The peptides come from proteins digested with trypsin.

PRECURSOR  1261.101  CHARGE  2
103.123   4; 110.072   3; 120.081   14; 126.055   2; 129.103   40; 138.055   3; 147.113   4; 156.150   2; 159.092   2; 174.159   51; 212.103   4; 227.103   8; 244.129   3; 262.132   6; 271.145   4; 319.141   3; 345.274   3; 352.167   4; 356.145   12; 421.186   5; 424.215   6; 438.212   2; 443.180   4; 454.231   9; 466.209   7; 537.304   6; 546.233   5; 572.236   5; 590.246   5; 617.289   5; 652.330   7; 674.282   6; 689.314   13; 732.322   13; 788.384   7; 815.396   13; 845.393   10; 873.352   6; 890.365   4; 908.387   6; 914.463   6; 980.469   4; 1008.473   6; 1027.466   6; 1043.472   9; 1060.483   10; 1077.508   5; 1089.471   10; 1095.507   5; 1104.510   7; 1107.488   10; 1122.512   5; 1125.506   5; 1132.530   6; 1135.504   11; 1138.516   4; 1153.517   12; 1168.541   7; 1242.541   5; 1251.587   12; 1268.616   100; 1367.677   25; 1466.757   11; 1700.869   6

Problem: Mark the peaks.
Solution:
y1 +K 147.113
y3 +YN 424.215
y4 +L 537.304
y5 +D 652.330
y6 +Y 815.396
y7 +V 914.463
y10 +PQE 1268.616
y11 +V 1367.677
y12 +V 1466.757
y14 +SF 1700.869
b3 +FGF 352.167
b4 +N 466.209
b8 908.387
y1-H2O 129.103
y2-NH3 244.129
y10-NH3 1251.587
b5-NH3 546.233
b8-H2O 890.365
a4 438.212
int(NP) 212.103
int(PE) 227.103
int(GFN) 319.141
int(PEE) 356.145
int(PEES) 443.180
int(VPQE) 454.231
int(PEESF) 590.246
int(PQEVY) 617.289
int(PEESFV) 689.314
int(PQEVYD) 732.322
Imm-F 120.081

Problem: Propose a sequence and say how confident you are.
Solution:
1) FGFNPEESFVVPQEVYDLYNK, probability 99%

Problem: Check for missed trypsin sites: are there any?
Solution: Count: 0.